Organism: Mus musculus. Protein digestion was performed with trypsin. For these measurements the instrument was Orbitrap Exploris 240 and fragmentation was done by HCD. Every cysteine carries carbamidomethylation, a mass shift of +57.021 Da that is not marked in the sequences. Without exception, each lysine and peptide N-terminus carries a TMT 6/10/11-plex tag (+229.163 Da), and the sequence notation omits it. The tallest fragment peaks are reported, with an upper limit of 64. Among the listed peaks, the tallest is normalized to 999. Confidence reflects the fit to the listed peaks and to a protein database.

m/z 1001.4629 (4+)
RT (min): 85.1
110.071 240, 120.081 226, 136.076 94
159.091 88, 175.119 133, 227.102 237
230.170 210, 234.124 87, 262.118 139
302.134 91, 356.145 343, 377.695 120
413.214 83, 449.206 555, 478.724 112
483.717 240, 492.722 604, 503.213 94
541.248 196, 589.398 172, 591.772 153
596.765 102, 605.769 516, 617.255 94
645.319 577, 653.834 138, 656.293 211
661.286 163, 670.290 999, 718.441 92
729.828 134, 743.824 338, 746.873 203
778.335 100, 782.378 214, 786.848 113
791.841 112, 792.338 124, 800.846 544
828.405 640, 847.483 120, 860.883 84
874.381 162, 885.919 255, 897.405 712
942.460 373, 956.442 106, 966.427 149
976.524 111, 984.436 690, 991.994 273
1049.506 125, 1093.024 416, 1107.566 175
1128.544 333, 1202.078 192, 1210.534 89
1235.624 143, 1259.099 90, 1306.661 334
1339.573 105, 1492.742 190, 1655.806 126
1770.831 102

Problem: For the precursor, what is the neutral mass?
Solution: Computed: 4001.822 Da. Method: (m/z − 1.00728) × 4.

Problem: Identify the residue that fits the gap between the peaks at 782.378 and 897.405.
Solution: The difference is 115.027, which corresponds to aspartate (D), residue mass 115.027.

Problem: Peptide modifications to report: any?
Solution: Nope.

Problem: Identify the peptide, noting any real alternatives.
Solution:
1. WNDHDSPEEFNFASDVLDYWAQMEEEGKR | high, 98%

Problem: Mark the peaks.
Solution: imm. H at 110.071 | imm. F at 120.081 | imm. Y at 136.076 | imm. W at 159.091 | y1+ at 175.119 | internal-PE at 227.102 | tag ion at 230.170 | internal-FN-CO at 234.124 | internal-FN at 262.118 | internal-SDV at 302.134 | internal-PEE at 356.145 | b5++ at 449.206 | b6-H2O++ at 483.717 | b6++ at 492.722 | internal-PEEF at 503.213 | b7++ at 541.248 | y3+ at 589.398 | b8-H2O++ at 596.765 | b8++ at 605.769 | internal-PEEFN at 617.255 | b3+ at 645.319 | y9++ at 653.834 | b9-H2O++ at 661.286 | b9++ at 670.290 | y4+ at 718.441 | b10++ at 743.824 | y10++ at 746.873 | b4+ at 782.378 | b11-H2O++ at 791.841 | b11-NH3++ at 792.338 | b11++ at 800.846 | y11++ at 828.405 | y5+ at 847.483 | b12++ at 874.381 | y12++ at 885.919 | b5+ at 897.405 | y13++ at 942.460 | a6+ at 956.442 | b6-H2O+ at 966.427 | y6+ at 976.524 | b6+ at 984.436 | y14++ at 991.994 | y15++ at 1049.506 | y16++ at 1093.024 | y7+ at 1107.566 | y17++ at 1128.544 | y18++ at 1202.078 | b8+ at 1210.534 | y8+ at 1235.624 | y19++ at 1259.099 | y9+ at 1306.661 | b9+ at 1339.573 | y10+ at 1492.742 | y11+ at 1655.806 | y12+ at 1770.831

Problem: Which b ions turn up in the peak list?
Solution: b3, b4, b5, b6, b7, b8, b9, b10, b11 and b12.